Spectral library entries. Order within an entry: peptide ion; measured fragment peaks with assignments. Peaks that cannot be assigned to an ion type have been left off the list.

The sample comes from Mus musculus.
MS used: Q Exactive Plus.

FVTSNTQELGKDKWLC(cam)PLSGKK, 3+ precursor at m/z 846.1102
186.122 5 int. GK
219.148 91 a2
247.143 36 b2
332.226 3 y3
348.191 7 b3
419.261 6 y4
483.288 3 int. PLSGK
629.397 18 y6
730.385 4 y19 3+
758.916 7 y13 2+
764.064 11 y20 3+
772.392 3 y7-NH3
789.425 17 y7
797.088 4 y21 3+
797.412 3 y21 3+ 13C
815.464 6 y14 2+
840.098 4 parent-H2O 3+
879.980 6 y15 2+
902.514 10 y8
903.502 3 y8 13C
935.494 5 y16-NH3 2+
944.010 6 y16 2+
994.539 12 y17 2+
995.029 13 y17 2+ 13C
1043.035 3 y18-NH3 2+
1051.555 18 y18 2+
1086.564 7 y19-NH3 2+
1087.049 3 y19-NH3 2+ 13C
1088.589 11 y9
1095.070 27 y19 2+
1136.590 10 y20-H2O 2+
1137.085 21 y20-NH3 2+
1145.594 100 y20 2+
1195.133 7 y21 2+
1195.619 9 b21 2+
1216.684 6 y10
1331.717 4 y11
1332.704 3 y11 13C
1516.829 7 y13
1517.811 4 y13 13C
Match probability: 0.99